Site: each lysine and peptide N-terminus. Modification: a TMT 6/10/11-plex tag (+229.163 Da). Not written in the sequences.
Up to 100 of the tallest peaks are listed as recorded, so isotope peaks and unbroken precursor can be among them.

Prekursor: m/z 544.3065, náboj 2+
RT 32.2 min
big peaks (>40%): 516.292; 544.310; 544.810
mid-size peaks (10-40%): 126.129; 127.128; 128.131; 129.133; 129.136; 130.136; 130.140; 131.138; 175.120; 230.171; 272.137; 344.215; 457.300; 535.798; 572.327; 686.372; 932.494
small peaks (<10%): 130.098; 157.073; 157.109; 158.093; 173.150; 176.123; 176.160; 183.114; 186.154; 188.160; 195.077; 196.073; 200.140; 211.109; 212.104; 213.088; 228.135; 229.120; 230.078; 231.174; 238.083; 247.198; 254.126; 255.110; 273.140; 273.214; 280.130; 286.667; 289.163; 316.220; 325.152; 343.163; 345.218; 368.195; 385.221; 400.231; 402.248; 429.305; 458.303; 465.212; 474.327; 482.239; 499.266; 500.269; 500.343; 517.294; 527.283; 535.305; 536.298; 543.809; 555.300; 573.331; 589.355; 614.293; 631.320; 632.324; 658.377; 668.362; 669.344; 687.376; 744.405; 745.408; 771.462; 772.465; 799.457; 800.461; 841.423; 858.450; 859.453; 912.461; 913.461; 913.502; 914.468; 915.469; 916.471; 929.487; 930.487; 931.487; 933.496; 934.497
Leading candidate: NLDNLNR
Confidence: 99%
Could also be: none in contention
Modifications: only the fixed ones; Explained intensity: 85%; Backbone bonds with an ion: 6 of 6
Assignments: [(126.129, "reporter ion"), (127.128, "reporter ion"), (128.131, "reporter ion"), (129.133, "reporter ion"), (129.136, "reporter ion"), (130.136, "reporter ion"), (130.140, "reporter ion"), (131.138, "reporter ion"), (157.109, "y1-H2O"), (158.093, "y1-NH3"), (175.120, "y1"), (176.123, "y1+i"), (200.140, "int NL-CO"), (228.135, "int NL"), (229.120, "int LD"), (230.078, "int DN"), (230.171, "cleaved tag"), (231.174, "cleaved tag+i"), (272.137, "y2-NH3"), (273.140, "y2-NH3+i"), (289.163, "y2"), (316.220, "a1"), (343.163, "int LDN"), (344.215, "b1"), (345.218, "b1+i"), (385.221, "y3-NH3"), (402.248, "y3"), (429.305, "a2"), (457.300, "b2"), (458.303, "b2+i"), (499.266, "y4-NH3"), (500.269, "y4-NH3+i"), (516.292, "y4"), (517.294, "y4+i"), (535.305, "precursor-H2O(2+)"), (535.798, "precursor-NH3(2+)"), (536.298, "precursor-NH3(2+)+i"), (544.310, "precursor(2+)"), (544.810, "precursor(2+)+i"), (555.300, "b3-NH3"), (572.327, "b3"), (573.331, "b3+i"), (614.293, "y5-NH3"), (631.320, "y5"), (632.324, "y5+i"), (658.377, "a4"), (668.362, "b4-H2O"), (669.344, "b4-NH3"), (686.372, "b4"), (687.376, "b4+i"), (744.405, "y6"), (745.408, "y6+i"), (771.462, "a5"), (772.465, "a5+i"), (799.457, "b5"), (800.461, "b5+i"), (913.502, "b6")]

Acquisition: Species: Drosophila melanogaster. Conditions of this sample: run type: fraction series; strain: w1118; material: thorax (skeletal muscle), male; mixed conditions: age 1 week and 8 weeks; fraction: 14. The digesting enzyme was trypsin. Acquired on Orbitrap Fusion with HCD.